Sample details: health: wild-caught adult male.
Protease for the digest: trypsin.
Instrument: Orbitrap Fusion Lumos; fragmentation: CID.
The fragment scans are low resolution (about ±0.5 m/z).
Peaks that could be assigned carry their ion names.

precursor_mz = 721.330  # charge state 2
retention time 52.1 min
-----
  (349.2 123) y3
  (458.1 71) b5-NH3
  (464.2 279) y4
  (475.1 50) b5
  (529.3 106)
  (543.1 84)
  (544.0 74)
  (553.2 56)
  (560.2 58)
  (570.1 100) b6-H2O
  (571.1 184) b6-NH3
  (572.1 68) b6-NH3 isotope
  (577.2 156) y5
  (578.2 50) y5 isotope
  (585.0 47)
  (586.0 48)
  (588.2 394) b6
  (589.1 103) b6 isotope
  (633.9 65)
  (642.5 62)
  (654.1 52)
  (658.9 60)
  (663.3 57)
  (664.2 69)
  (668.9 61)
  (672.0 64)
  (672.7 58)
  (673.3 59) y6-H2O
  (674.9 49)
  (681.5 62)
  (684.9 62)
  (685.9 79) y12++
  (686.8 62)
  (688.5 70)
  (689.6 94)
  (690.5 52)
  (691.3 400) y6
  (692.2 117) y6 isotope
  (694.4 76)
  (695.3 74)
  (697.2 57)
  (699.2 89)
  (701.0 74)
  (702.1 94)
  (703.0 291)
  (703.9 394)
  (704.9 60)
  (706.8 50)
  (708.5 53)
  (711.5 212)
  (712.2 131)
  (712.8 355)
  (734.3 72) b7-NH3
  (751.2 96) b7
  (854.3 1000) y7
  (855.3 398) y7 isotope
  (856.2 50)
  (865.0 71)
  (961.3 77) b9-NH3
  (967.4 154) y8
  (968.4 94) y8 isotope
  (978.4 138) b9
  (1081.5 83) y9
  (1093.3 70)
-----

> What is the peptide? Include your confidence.
ASDSNIYNLDSSR, firm, 99%